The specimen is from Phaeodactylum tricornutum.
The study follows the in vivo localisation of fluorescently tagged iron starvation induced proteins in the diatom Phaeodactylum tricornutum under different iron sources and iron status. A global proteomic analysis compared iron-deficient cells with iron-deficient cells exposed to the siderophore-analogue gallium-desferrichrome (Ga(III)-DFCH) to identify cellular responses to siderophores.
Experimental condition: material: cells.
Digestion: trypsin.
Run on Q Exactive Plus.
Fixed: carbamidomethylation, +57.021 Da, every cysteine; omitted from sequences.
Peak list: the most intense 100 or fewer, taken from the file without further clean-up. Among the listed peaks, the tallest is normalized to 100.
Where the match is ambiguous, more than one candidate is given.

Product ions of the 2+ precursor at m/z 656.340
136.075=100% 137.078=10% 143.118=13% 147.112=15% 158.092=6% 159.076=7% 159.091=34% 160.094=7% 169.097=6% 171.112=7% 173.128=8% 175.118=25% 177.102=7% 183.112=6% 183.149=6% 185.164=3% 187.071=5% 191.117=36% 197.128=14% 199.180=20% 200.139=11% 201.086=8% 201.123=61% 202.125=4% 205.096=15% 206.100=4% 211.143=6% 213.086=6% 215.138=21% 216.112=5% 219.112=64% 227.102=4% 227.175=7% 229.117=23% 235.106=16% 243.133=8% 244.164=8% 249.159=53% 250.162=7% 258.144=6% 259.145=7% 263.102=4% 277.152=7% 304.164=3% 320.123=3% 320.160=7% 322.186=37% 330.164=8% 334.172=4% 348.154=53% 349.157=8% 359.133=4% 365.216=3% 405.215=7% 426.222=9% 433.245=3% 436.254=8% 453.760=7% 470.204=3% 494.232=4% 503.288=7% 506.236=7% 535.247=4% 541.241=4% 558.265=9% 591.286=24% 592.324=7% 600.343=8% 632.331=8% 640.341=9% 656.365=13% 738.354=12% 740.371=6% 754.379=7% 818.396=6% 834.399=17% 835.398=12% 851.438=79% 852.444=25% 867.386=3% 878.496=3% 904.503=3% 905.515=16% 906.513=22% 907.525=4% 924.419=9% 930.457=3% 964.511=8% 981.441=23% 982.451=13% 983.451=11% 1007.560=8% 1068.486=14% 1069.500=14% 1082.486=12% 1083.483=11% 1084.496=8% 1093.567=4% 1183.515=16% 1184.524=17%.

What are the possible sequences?
FAEIPNGFAAFK 99%

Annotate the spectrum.
y8 at 851.438, b2 at 219.112, b3 at 348.154, a2 at 191.117, y8 iso1 at 852.444, y1 at 147.112, y6 at 640.341, internal PNGFAA at 558.265, y8++ at 426.222, b3 iso1 at 349.157, y4 at 436.254, y2-NH3 at 277.152, y7 at 754.379, a3 at 320.160, y10 at 1093.567, y3 at 365.216

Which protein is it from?
Protein fucoxanthin chlorophyll a/c protein (PTTT1_LOCUS28968, A0A8J9X526), residues 101 to 112 (shared; other genes: 1).